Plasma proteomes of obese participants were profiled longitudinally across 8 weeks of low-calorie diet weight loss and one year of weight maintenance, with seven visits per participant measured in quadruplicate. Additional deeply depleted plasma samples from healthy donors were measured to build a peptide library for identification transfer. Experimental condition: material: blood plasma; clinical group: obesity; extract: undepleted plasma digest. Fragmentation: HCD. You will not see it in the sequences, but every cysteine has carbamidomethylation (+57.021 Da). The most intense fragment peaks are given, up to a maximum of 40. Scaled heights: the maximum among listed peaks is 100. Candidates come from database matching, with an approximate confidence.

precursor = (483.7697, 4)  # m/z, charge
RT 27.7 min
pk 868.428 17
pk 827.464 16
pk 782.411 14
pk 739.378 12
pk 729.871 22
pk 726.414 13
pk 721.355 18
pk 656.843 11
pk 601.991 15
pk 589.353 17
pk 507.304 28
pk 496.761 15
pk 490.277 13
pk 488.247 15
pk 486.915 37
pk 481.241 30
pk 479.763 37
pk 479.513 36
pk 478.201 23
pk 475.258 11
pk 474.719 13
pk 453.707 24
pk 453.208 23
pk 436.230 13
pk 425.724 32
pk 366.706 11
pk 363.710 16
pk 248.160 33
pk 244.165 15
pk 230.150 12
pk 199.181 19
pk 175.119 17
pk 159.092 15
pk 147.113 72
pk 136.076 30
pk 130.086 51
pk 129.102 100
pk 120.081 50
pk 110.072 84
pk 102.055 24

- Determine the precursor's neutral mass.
  Computed: 1931.050 Da. Method: (m/z − 1.00728) × 4.

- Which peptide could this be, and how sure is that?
  KLQHLENELTHDIITK (99%)

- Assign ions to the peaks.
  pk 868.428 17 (unassigned)
pk 827.464 16 (y7+)
pk 782.411 14 (unassigned)
pk 739.378 12 (unassigned)
pk 729.871 22 (b12++)
pk 726.414 13 (y6+)
pk 721.355 18 (b12-NH3++)
pk 656.843 11 (y11++)
pk 601.991 15 (y15+++)
pk 589.353 17 (y5+)
pk 507.304 28 (b4+)
pk 496.761 15 (b8++)
pk 490.277 13 (b4-NH3+)
pk 488.247 15 (b8-NH3++)
pk 486.915 37 (b12+++)
pk 481.241 30 (internal-ELTH)
pk 479.763 37 (parent-NH3++++ M+1)
pk 479.513 36 (parent-NH3++++)
pk 478.201 23 (unassigned)
pk 475.258 11 (unassigned)
pk 474.719 13 (unassigned)
pk 453.707 24 (unassigned)
pk 453.208 23 (unassigned)
pk 436.230 13 (unassigned)
pk 425.724 32 (unassigned)
pk 366.706 11 (b6-NH3++)
pk 363.710 16 (y6++)
pk 248.160 33 (y2+)
pk 244.165 15 (unassigned)
pk 230.150 12 (y2-H2O+)
pk 199.181 19 (unassigned)
pk 175.119 17 (unassigned)
pk 159.092 15 (unassigned)
pk 147.113 72 (y1+)
pk 136.076 30 (unassigned)
pk 130.086 51 (y1-NH3+)
pk 129.102 100 (y1-H2O+)
pk 120.081 50 (unassigned)
pk 110.072 84 (imm. H)
pk 102.055 24 (imm. E)